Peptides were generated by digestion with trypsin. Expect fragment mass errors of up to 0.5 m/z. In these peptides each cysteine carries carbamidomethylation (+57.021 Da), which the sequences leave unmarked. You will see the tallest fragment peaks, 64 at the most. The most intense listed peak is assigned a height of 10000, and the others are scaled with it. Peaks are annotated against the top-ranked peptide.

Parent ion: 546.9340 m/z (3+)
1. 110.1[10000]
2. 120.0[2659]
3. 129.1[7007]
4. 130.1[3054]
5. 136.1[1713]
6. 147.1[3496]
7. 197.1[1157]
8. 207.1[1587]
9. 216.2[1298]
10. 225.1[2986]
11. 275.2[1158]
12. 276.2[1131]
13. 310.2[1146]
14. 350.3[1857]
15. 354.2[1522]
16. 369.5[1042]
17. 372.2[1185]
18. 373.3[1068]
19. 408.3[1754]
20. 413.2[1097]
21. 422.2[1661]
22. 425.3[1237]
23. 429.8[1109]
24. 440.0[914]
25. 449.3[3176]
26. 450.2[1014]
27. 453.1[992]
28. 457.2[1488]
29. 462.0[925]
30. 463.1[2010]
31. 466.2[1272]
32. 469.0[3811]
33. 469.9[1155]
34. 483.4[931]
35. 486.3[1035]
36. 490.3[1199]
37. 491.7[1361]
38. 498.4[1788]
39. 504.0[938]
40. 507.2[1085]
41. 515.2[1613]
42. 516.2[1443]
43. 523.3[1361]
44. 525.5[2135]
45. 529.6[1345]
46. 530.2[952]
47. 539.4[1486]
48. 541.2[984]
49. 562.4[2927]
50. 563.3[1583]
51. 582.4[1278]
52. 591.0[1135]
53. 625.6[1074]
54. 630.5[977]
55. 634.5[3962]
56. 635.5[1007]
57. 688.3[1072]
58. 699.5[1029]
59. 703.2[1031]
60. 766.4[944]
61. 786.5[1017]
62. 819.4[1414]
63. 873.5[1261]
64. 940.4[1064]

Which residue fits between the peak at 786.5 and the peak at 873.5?
Observed 87.0, residue mass 87.0, matched to serine (S).

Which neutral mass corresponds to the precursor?
In daltons, 1637.780, from (m/z − 1.00728) × 3.

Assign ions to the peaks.
mz,ion
147.1,y1
275.2,y2
449.3,y4
699.5,y6
350.3,y6++
786.5,y7
873.5,y8
591.0,y11++
634.5,y12++
703.2,y13++
469.0,y13+++
372.2,b3
766.4,b7
940.4,b9
539.4,b10++
129.1,y1-H2O
207.1,a2
562.4,y5 or y10++
541.2,parent-H2O+++
110.1,imm(H)
120.0,imm(F)
136.1,imm(Y)
450.2,y4 13C

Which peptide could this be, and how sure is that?
FSHSGSYSSHISSKK
Confidence: near certain, 99%
Alternative assignments: -

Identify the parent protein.
Zinc finger E-box-binding homeobox 1 (Zeb1, Q64318), residues 257 to 271 (other genes whose proteins hold it: 1).